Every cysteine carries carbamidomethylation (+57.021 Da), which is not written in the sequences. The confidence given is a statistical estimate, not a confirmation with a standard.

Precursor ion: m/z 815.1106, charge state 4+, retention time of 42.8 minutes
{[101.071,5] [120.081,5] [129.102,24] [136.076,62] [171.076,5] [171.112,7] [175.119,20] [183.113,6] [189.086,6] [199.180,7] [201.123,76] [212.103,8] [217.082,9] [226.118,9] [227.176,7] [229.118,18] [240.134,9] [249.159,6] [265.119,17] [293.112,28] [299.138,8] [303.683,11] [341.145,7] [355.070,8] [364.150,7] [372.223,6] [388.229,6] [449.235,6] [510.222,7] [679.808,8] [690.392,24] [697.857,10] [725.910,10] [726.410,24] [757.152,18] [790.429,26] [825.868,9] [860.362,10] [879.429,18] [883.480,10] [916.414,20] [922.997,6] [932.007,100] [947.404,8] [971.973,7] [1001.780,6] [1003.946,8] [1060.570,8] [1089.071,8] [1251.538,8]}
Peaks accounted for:
- a_2+, 201.123
- immonium Y, 136.076
- y_1-H2O+, 129.102
- b_2+, 229.118
- y_13++, 825.868
- y_16++, 1003.946
- y_15++, 947.404
- b_10+, 1251.538
- y_11++, 679.808
- y_3-NH3+, 364.150
- y_4+, 510.222
- immonium Q, 101.071
Top candidate: DLTDEEKQEYLNEYEAEKIEYN[+0.9840]ESM[+15.9949]K
Confidence in the match: 55%
Measured neutral mass: 3256.413 Da

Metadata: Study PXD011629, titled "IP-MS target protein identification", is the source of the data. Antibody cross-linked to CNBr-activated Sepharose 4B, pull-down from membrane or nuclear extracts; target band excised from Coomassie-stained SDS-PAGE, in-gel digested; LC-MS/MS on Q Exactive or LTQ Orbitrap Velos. The sample was digested using trypsin. Tandem mass spectra were obtained by HCD.